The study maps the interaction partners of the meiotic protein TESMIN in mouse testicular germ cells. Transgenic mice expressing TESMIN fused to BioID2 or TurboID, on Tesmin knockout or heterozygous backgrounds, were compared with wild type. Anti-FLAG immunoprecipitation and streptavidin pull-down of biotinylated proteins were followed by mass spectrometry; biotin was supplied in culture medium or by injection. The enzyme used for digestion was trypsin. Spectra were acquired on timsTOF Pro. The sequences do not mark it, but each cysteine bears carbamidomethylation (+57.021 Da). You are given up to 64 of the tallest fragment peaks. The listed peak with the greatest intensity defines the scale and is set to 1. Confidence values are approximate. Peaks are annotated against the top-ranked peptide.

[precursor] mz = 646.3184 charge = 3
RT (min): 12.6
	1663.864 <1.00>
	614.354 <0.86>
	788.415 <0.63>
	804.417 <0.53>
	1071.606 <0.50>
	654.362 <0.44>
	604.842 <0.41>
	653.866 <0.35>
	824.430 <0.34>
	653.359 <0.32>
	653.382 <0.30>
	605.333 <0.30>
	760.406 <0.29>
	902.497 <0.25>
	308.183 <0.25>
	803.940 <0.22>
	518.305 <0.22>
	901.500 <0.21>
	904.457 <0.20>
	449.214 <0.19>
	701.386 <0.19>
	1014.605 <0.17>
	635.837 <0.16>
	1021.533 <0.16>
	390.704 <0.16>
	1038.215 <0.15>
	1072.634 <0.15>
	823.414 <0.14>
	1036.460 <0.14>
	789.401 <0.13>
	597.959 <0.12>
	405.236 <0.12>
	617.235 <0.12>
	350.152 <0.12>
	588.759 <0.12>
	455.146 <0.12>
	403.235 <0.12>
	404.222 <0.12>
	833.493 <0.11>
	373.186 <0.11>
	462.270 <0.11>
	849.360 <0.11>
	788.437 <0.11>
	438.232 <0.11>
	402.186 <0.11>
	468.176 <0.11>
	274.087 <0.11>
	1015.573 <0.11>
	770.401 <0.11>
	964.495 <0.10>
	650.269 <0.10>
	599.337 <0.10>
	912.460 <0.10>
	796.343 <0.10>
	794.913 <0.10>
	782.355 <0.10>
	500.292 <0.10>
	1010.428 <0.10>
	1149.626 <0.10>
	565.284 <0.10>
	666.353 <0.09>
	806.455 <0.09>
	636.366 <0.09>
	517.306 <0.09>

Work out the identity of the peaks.
1663.864 is y17 | 614.354 is y6 | 1071.606 is y11 | 654.362 is y13++ M+2 | 604.842 is y12++ | 653.866 is y13++ M+1 | 653.359 is y13++ | 605.333 is internal PHGLLS | 760.406 is y15++ | 803.940 is y16++ | 518.305 is internal PHGLL | 901.500 is y9 | 449.214 is internal VDPH | 701.386 is y7 | 1014.605 is y10 | 1036.460 is b10 | 404.222 is y4 | 788.437 is y8 | 274.087 is b2 | 770.401 is y8-H2O | 912.460 is y18++ | 794.913 is y16-H2O++ | 500.292 is y5-NH3 | 517.306 is y5

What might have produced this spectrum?
[Acetyl]-ACGSVDPHGLLSSPLASAR
How sure: very high, 99%